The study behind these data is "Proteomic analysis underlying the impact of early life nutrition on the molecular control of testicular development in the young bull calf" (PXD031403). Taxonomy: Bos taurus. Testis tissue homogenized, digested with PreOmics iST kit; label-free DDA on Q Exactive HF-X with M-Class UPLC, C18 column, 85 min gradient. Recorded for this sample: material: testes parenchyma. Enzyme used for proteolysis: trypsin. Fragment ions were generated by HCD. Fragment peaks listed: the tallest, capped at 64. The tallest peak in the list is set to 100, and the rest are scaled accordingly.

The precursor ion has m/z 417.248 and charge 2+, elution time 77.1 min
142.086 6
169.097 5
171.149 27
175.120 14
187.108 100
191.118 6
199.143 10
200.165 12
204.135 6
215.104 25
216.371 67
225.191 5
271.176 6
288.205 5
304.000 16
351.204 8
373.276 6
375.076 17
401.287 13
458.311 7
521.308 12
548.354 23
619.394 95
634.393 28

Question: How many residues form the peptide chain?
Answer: 7 amino acid residues.

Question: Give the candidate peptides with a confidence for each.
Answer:
* DVAFLLR, confident

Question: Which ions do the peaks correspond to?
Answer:
m/z 175.120: y1 +R
m/z 288.205: y2 +L
m/z 401.287: y3 +L
m/z 548.354: y4 +F
m/z 619.394: y5 +A
m/z 215.104: b2 +DV
m/z 271.176: y2-17
m/z 187.108: a2